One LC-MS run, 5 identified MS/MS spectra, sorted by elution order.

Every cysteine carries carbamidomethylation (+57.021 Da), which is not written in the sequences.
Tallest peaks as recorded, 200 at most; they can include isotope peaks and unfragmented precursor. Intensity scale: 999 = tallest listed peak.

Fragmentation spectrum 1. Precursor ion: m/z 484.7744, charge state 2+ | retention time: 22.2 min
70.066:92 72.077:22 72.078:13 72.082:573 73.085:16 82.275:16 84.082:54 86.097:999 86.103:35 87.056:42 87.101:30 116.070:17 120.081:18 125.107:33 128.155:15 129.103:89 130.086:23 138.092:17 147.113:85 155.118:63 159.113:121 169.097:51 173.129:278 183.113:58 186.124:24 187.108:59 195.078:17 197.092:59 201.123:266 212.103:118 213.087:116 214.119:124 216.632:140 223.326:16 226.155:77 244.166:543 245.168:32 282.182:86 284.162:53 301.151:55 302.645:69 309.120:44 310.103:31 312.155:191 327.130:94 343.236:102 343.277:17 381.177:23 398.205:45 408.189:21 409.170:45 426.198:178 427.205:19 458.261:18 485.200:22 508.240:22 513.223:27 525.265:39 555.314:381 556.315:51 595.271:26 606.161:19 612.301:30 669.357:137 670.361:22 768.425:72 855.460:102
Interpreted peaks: 70.07 imm P, 72.08 imm V, 73.09 imm V iso1, 84.08 imm K-NH3, 86.10 imm L/I, 87.06 imm N, 87.10 imm L/I iso1, 129.10 y1-H2O, 130.09 y1-NH3, 147.11 y1, 159.11 internal-SV-CO, 169.10 internal-SV-H2O, 173.13 a2, 183.11 b2-H2O, 186.12 internal-VN-CO, 187.11 internal-SV, 201.12 b2, 212.10 internal-NP, 213.09 internal-PD, 214.12 internal-VN, 226.16 y2-H2O, 244.17 y2, 245.17 y2 iso1, 282.18 b3-H2O, 301.15 internal-SVN, 312.16 internal-PDV, 327.13 internal-NPD, 343.24 y3, 398.21 internal-SVNP, 426.20 internal-VNPD, 458.26 y4, 555.31 y5, 556.32 y5 iso1, 669.36 y6, 670.36 y6 iso1, 768.43 y7, 855.46 y8
Assignment: LSVNPDVPK (confident)
Cleavages seen: 8 of 8 | Protein: Calpain (EmuJ_000719700, A0A068YBR8) | Observed mass: 967.534 Da | Order not fixed by the main ion series: none

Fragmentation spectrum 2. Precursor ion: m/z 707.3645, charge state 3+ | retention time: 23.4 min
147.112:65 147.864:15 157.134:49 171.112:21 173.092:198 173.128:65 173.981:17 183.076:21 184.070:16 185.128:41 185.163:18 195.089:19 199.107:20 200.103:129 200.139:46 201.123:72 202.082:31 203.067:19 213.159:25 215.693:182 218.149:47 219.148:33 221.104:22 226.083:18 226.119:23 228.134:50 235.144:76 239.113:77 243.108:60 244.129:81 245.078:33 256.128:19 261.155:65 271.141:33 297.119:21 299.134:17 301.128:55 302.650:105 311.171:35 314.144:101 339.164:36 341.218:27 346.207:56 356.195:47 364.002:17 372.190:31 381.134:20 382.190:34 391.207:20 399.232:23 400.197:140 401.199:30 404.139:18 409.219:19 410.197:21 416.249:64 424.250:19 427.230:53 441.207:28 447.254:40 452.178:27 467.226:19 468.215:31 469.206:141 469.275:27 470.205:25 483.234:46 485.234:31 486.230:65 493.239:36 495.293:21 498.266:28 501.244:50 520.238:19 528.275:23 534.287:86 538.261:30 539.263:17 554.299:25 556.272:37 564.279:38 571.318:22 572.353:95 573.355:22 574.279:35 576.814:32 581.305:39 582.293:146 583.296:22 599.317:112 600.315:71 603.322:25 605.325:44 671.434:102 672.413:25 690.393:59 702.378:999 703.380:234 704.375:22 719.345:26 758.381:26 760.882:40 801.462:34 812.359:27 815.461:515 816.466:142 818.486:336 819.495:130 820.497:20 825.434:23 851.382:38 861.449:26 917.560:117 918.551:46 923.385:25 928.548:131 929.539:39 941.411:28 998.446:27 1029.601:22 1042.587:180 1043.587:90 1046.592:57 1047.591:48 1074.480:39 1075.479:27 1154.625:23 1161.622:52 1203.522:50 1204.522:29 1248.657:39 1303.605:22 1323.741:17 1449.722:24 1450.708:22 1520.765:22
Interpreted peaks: 147.11 y1, 200.14 y2-H2O, 201.12 y2-NH3, 218.15 y2, 235.14 a2, 382.19 b3-H2O, 400.20 b3, 401.20 b3 iso1, 404.14 internal-SNSD, 409.22 internal-HTVA, 416.25 y4, 483.23 b4-H2O, 501.24 b4, 572.35 y5, 573.36 y5 iso1, 758.38 b7, 760.88 y14^2, 801.46 y7-NH3, 818.49 y7, 819.50 y7 iso1, 820.50 y7 iso2, 917.56 y8, 1046.59 y9, 1047.59 y9 iso1, 1074.48 b10, 1075.48 b10 iso1, 1161.62 y10, 1203.52 b11, 1204.52 b11 iso1, 1248.66 y11, 1449.72 y13, 1520.77 y14
Assignment: VYHTVASNSDEVFVRPTAK (confident)
Cleavages seen: 14 of 18 | Protein: Protein disulfide-isomerase (EmuJ_000094600, A0A087VY02) | Observed mass: 2119.072 Da | Order not fixed by the main ion series: V1-H3, F13-V14, P16-T17
Likely also present: TAAQNIIPASTGAAK (2+), giving 173.09 b2, 244.13 b3, 346.21 y4, 447.25 y5, 486.23 b5, 534.29 y6, 599.32 b6, 605.33 y7, 702.38 y8, 815.46 y9, 928.55 y10, 1042.59 y11

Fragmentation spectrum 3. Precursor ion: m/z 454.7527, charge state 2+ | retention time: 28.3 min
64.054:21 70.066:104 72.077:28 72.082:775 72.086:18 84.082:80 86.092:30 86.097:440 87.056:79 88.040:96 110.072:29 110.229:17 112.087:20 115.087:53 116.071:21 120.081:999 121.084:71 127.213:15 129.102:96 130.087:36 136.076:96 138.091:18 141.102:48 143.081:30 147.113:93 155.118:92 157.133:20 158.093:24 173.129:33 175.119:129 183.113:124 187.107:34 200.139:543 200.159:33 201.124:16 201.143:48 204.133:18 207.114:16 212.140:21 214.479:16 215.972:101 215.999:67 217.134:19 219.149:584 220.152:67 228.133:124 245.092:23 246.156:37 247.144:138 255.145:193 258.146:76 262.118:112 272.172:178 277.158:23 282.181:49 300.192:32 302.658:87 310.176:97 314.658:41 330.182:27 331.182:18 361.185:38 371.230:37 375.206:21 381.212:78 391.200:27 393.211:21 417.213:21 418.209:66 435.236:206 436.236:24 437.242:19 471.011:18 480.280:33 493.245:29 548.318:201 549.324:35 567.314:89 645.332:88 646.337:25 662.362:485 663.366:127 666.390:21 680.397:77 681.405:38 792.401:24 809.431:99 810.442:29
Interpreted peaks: 70.07 imm P, 72.08 imm V, 86.10 imm L/I, 87.06 imm N, 112.09 imm R-NH3, 120.08 imm F, 121.08 imm F iso1, 136.08 imm Y, 158.09 y1-NH3, 175.12 y1, 200.14 internal-NI-CO, 201.14 internal-NI-CO iso1, 219.15 a2, 220.15 a2 iso1, 228.13 internal-NI, 247.14 b2, 255.15 y2-NH3, 262.12 internal-FN, 272.17 y2, 361.19 b3, 391.20 internal-NIY, 418.21 y3-NH3, 435.24 y3, 436.24 y3 iso1, 548.32 y4, 549.32 y4 iso1, 645.33 y5-NH3, 646.34 y5-NH3 iso1, 662.36 y5, 663.37 y5 iso1, 792.40 y6-NH3, 809.43 y6
Assignment: VFNIYPR (confident)
Cleavages seen: 6 of 6 | Protein: dihydropyrimidinase (EmuJ_000953400, A0A068YBB3) | Observed mass: 907.491 Da | Order not fixed by the main ion series: none

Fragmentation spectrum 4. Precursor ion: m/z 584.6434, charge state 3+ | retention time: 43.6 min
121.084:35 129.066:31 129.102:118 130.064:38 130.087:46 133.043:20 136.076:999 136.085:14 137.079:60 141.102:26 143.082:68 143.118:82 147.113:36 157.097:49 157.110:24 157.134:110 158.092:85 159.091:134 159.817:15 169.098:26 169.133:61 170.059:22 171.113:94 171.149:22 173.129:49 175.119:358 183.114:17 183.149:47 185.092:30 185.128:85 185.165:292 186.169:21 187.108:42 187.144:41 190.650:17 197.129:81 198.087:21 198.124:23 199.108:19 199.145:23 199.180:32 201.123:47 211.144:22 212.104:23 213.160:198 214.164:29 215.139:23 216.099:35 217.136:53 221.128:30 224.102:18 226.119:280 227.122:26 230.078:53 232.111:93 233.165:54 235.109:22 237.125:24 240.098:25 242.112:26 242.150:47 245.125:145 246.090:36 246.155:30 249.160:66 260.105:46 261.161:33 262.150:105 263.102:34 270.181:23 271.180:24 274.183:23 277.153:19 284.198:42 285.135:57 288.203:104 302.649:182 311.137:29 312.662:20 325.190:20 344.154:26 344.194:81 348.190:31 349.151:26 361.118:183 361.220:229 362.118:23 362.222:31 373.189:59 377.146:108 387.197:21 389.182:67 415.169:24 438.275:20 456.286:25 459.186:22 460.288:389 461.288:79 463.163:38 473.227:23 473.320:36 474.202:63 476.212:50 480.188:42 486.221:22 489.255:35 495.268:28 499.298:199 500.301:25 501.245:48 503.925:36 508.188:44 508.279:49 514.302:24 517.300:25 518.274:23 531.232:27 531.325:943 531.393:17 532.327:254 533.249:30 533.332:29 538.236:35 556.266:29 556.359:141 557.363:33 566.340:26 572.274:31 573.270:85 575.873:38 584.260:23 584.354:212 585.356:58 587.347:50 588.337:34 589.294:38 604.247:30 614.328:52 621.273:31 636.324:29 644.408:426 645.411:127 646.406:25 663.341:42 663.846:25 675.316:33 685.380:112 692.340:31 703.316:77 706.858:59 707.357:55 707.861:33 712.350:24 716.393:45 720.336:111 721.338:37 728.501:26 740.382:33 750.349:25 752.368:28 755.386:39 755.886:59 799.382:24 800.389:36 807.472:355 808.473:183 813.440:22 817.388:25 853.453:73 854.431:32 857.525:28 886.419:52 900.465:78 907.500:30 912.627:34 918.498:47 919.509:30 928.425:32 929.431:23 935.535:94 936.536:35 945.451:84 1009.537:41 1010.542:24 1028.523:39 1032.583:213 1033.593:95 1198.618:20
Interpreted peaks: 136.08 imm Y, 137.08 imm Y iso1, 143.12 internal-AV-CO, 157.11 y1-H2O, 157.13 internal-LA-CO, 158.09 y1-NH3, 169.10 internal-VS-H2O, 171.11 internal-AV, 171.15 internal-VV-CO, 175.12 y1, 185.13 internal-LA, 185.17 a2, 186.17 a2 iso1, 187.11 internal-VS, 198.12 internal-PQ-CO, 199.15 internal-VV, 213.16 b2, 214.16 b2 iso1, 226.12 internal-PQ, 227.12 internal-PQ iso1, 230.08 internal-ND, 235.11 internal-DF-CO, 245.13 y2-NH3, 246.09 internal-MN, 249.16 internal-YL-CO, 262.15 y2, 263.10 internal-DF, 270.18 internal-AVV, 277.15 internal-YL, 284.20 internal-LAV, 348.19 internal-YLA, 361.12 internal-MND, 361.22 y3, 362.12 internal-MND iso1, 362.22 y3 iso1, 373.19 internal-FPQ, 377.15 internal-NDF, 389.18 internal-PQY, 460.29 y4, 461.29 y4 iso1, 474.20 internal-LMND, 508.19 internal-MNDF, 508.28 y9-NH3^2, 514.30 y5-NH3, 531.33 y5, 532.33 y5 iso1, 533.33 y5 iso2, 573.27 b5, 644.41 y6, 645.41 y6 iso1, 692.34 a6, 703.32 b6-NH3, 720.34 b6, 721.34 b6 iso1, 799.38 b7-H2O, 807.47 y7, 808.47 y7 iso1, 817.39 b7, 918.50 y8-NH3, 919.51 y8-NH3 iso1, 928.43 b8-NH3, 929.43 b8-NH3 iso1, 935.54 y8, 936.54 y8 iso1, 945.45 b8, 1032.58 y9, 1033.59 y9 iso1
Assignment: VLMNDFPQYLAVVSR (confident)
Cleavages seen: 11 of 14 | Protein: Ankyrin: unc (EmuJ_001107000, A0A068YJ55) | Observed mass: 1750.908 Da | Order not fixed by the main ion series: V1-L2, M3-D5

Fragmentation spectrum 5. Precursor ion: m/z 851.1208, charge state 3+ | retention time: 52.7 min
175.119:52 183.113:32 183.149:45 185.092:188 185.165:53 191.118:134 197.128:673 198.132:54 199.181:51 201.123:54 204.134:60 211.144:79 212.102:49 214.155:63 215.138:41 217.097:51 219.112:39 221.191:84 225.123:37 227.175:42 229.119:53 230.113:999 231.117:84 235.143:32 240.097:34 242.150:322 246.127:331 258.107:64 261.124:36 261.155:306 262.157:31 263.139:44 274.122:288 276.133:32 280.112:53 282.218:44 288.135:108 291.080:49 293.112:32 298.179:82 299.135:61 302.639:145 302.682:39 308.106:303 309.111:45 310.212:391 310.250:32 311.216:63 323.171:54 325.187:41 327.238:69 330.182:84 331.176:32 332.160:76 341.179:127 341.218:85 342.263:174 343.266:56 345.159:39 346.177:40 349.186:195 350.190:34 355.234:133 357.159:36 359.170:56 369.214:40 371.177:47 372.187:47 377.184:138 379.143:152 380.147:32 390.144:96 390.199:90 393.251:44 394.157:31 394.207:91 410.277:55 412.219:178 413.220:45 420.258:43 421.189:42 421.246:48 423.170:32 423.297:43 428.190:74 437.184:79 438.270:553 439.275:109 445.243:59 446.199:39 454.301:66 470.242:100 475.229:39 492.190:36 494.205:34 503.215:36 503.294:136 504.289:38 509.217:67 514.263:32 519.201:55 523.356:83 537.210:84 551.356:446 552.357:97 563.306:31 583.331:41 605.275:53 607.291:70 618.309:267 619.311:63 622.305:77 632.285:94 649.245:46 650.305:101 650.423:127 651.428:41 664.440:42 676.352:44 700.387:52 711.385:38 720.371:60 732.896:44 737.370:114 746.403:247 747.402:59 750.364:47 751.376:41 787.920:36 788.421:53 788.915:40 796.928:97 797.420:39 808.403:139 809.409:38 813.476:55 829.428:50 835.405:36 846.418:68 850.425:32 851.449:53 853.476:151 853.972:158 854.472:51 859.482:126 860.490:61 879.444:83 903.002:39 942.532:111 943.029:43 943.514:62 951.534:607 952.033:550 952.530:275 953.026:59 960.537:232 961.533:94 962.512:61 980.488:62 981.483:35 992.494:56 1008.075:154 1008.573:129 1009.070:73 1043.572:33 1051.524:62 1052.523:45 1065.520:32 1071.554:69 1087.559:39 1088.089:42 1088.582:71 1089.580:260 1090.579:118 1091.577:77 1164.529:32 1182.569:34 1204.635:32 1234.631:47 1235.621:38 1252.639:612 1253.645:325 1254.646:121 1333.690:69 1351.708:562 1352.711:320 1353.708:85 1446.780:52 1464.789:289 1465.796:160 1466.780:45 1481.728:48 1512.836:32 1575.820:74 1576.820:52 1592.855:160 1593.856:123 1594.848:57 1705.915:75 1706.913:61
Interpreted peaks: 183.15 internal-LP-CO, 191.12 internal-AF-CO, 197.13 internal-PV, 198.13 internal-PV iso1, 201.12 internal-DL-CO, 204.13 y2, 211.14 internal-LP, 212.10 b3-H2O, 214.16 internal-IQ-CO, 215.14 internal-TL, 219.11 internal-AF, 229.12 internal-DL, 230.11 b3, 231.12 b3 iso1, 235.14 internal-VY-CO, 242.15 internal-IQ, 261.16 y3, 262.16 y3 iso1, 263.14 internal-VY, 276.13 internal-GAF, 280.11 internal-FC-CO, 293.11 internal-YE, 308.11 internal-FC, 309.11 internal-FC iso1, 310.21 internal-LPV, 311.22 internal-LPV iso1, 341.22 internal-VIQ, 349.19 a4, 350.19 a4 iso1, 355.23 internal-IQI, 359.17 b4-H2O, 371.18 internal-CLP, 372.19 y4-H2O, 377.18 b4, 379.14 internal-AFC, 380.15 internal-AFC iso1, 390.20 y4, 421.19 internal-FCL, 421.25 y8-H2O^2, 423.30 internal-LPVI, 438.27 internal-PVIQ, 439.28 internal-PVIQ iso1, 454.30 internal-VIQI, 470.24 internal-CLPV, 509.22 a5, 519.20 b5-H2O, 537.21 b5, 551.36 internal-PVIQI, 552.36 internal-PVIQI iso1, 618.31 y6, 619.31 y6 iso1, 632.29 b6-H2O, 650.42 internal-PVIQIV, 651.43 internal-PVIQIV iso1, 676.35 y12^2, 732.90 y13^2, 746.40 y7, 747.40 y7 iso1, 787.92 y14-H2O^2, 788.42 y14-NH3^2, 796.93 y14^2, 846.42 b8, 853.48 y15^2, 853.97 y15^2 iso1, 854.47 y15^2 iso2, 859.48 y8, 860.49 y8 iso1, 903.00 y16^2, 942.53 y9-H2O, 943.51 y9-NH3, 951.53 y17^2, 952.03 y17^2 iso1, 952.53 y17^2 iso2, 953.03 y17^2 iso3, 960.54 y9, 961.53 y9 iso1, 1008.08 y18^2, 1008.57 y18^2 iso1, 1009.07 y18^2 iso2, 1087.56 b10, 1088.09 y19^2, 1088.58 y19^2 iso1, 1089.58 y10, 1090.58 y10 iso1, 1091.58 y10 iso2, 1234.63 y11-H2O, 1252.64 y11, 1253.65 y11 iso1, 1254.65 y11 iso2, 1333.69 y12-H2O, 1351.71 y12, 1352.71 y12 iso1, 1353.71 y12 iso2, 1446.78 y13-H2O, 1464.79 y13, 1465.80 y13 iso1, 1575.82 y14-NH3, 1576.82 y14-NH3 iso1, 1592.86 y14, 1593.86 y14 iso1, 1594.85 y14 iso2
Assignment: TGAFCLPVIQIVYETLKDLEGGK (confident)
Cleavages seen: 18 of 22 | Protein: ATP-dependent RNA helicase (EmuJ_000545600, A0A068Y0A4) | Observed mass: 2550.341 Da | Order not fixed by the main ion series: T1-A3, D18-L19, G22-K23
Likely also present: LCYVALDFEQEMATAASSSSLEK (3+), giving 274.12 b2, 437.18 b3, 563.31 y5, 607.29 b5, 720.37 b6, 737.37 y7, 808.40 y8, 835.41 b7, 879.44 y9, 980.49 y10, 1051.52 y11, 1182.57 y12

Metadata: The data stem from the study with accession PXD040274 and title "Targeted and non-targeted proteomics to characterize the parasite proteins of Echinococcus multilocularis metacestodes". The sample was obtained from Echinococcus multilocularis. Conditions of this sample: material: metacestode vesicle tissue; method: nanoLC C18, Q Exactive, data-dependent label-free. Proteolytic enzyme: trypsin. The peptide ions were fragmented by HCD.